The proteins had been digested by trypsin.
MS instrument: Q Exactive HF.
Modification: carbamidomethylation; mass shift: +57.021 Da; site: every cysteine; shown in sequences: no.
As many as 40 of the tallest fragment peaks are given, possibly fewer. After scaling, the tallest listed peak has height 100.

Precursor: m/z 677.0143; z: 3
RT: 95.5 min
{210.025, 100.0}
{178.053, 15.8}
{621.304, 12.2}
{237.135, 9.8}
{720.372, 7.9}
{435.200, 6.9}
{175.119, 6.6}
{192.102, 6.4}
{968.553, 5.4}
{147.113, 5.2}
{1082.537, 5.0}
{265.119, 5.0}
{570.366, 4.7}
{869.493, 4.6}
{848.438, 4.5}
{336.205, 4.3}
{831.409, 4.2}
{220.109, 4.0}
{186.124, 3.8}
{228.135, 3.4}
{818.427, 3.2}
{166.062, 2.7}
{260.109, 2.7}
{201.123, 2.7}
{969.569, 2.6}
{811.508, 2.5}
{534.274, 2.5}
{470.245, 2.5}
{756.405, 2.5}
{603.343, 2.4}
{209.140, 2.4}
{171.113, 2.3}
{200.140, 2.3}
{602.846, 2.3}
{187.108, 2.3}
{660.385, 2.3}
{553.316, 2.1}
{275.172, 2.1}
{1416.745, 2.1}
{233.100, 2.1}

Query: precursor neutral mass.
Applying (m/z − 1.00728) × 3 yields 2028.021 Da.

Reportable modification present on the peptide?
None to report.

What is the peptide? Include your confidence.
YTYGKPMLGAVQVSVCQK, almost certain

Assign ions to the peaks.
621.30 → y5
720.37 → y6
435.20 → y3
147.11 → y1
1082.54 → b10
265.12 → b2
848.44 → y7
831.41 → y7-NH3
228.14 → GAV internal
534.27 → y4
470.25 → PMLGA internal
275.17 → y2
1416.75 → y13

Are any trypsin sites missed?
None present.

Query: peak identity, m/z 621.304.
The ion observed at m/z 621.304 is y5. It represents the last 5 residues (SVCQK), charge 1+.

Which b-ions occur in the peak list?
b2 and b10.

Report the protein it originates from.
Alpha-2-macroglobulin-like protein 1 (A2ML1, A8K2U0), residues 244 to 261.